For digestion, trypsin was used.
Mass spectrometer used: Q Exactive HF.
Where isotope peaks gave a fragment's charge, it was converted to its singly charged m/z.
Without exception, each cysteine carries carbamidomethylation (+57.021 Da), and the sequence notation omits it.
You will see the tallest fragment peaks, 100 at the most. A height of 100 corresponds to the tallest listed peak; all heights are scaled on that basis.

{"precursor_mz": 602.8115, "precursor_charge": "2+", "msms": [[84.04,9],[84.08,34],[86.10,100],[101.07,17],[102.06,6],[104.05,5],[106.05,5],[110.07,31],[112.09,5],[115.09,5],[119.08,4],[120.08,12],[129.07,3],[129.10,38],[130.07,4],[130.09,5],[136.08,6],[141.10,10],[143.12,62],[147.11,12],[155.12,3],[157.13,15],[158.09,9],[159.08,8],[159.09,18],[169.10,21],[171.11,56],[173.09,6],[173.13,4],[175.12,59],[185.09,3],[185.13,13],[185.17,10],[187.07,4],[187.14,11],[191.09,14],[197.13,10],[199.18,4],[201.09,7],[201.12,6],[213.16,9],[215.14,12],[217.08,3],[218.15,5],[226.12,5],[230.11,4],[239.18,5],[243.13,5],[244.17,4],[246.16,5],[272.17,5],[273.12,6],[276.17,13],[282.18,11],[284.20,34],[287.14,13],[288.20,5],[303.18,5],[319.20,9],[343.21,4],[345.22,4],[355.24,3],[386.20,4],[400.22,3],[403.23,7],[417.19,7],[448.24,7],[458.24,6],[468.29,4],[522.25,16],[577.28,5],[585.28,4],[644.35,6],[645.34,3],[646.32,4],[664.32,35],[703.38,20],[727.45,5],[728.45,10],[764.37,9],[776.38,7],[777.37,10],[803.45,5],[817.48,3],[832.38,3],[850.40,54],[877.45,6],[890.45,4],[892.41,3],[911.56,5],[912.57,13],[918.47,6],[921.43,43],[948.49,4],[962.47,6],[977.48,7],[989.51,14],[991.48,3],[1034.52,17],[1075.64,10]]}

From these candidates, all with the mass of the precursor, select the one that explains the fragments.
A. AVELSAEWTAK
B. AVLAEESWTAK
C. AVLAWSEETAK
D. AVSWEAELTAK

C
The counts of b and y ions that match are 5 for A, 9 for B, 12 for C and 5 for D.

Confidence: very strong, 99%
Ion assignments: [(147.11, "y1"), (218.15, "y2"), (319.20, "y3"), (448.24, "y4"), (577.28, "y5"), (664.32, "y6"), (850.40, "y7"), (921.43, "y8"), (1034.52, "y9"), (171.11, "b2"), (284.20, "b3"), (355.24, "b4"), (129.10, "y1-H2O"), (130.09, "y1-NH3"), (201.12, "y2-NH3"), (832.38, "y7-H2O"), (417.19, "y7-NH3^2"), (143.12, "a2"), (157.13, "int(LA-CO)"), (173.09, "int(TA)"), (185.13, "int(LA)"), (185.17, "int(VL-CO)"), (213.16, "int(VL)"), (217.08, "int(SE)"), (458.24, "int(LAWS)"), (84.04, "immonium E-H2O"), (84.08, "immonium K-NH3"), (86.10, "immonium L/I"), (102.06, "immonium E"), (159.09, "immonium W")]